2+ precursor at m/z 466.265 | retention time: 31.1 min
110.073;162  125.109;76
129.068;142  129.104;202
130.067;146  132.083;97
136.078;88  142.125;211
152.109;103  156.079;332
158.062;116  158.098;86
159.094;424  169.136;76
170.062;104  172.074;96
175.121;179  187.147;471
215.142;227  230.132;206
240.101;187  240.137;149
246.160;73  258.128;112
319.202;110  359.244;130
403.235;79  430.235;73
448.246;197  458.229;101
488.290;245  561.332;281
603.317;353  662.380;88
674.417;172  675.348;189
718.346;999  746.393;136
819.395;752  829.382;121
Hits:
1. EQIIETAK (leaning)
Neutral mass: 930.515 Da
Labelled peaks: 319.202 is y3, 448.246 is y4, 561.332 is y5, 674.417 is y6, 430.235 is y4-H2O, 240.101 is b2-H2O

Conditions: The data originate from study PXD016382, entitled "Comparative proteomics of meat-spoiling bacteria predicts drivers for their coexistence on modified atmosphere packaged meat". Sample details: material: bacterial cells; medium: meat simulation medium; time: exponential growth phase. The digesting enzyme was trypsin. MS/MS on Q Exactive HF-X, fragmentation by HCD.